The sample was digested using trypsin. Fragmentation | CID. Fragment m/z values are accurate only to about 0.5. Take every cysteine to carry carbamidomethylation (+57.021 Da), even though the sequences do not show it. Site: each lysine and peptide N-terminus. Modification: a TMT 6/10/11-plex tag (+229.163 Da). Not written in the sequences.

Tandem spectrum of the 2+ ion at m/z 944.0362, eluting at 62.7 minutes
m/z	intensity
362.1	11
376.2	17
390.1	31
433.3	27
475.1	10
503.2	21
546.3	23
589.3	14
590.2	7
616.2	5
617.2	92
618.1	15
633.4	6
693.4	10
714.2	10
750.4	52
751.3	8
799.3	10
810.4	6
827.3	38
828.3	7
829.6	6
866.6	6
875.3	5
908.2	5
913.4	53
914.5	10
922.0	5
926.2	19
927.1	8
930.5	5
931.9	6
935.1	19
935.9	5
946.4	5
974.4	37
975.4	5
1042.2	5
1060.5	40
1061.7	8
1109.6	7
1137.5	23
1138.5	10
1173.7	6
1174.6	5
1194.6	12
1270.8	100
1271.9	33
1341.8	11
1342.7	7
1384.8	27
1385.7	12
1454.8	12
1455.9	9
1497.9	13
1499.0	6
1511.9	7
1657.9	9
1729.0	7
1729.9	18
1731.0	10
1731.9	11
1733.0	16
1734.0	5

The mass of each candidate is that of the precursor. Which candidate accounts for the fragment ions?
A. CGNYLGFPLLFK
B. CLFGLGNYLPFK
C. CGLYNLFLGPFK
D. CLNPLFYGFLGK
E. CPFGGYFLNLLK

D, which is CLNPLFYGFLGK. Matches (b and y ions) = 5 for A, 6 for B, 4 for C, 22 for D and 5 for E.

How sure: near certain
Peak labels:
362.1  a1+
376.2  y1+
390.1  b1+
433.3  y2+
475.1  a2+
503.2  b2+
546.3  y3+
589.3  a3+
617.2  b3+
618.1  b3+ iso1
693.4  y4+
714.2  b4+
750.4  y5+
751.3  y5+ iso1
810.4  b5-NH3+
827.3  b5+
828.3  b5+ iso1
913.4  y6+
914.5  y6+ iso1
935.1  parent-H2O++
946.4  a6+
974.4  b6+
975.4  b6+ iso1
1060.5  y7+
1061.7  y7+ iso1
1109.6  a7+
1137.5  b7+
1138.5  b7+ iso1
1173.7  y8+
1174.6  y8+ iso1
1194.6  b8+
1270.8  y9+
1271.9  y9+ iso1
1341.8  b9+
1342.7  b9+ iso1
1384.8  y10+
1385.7  y10+ iso1
1454.8  b10+
1455.9  b10+ iso1
1497.9  y11+
1499.0  y11+ iso1
1511.9  b11+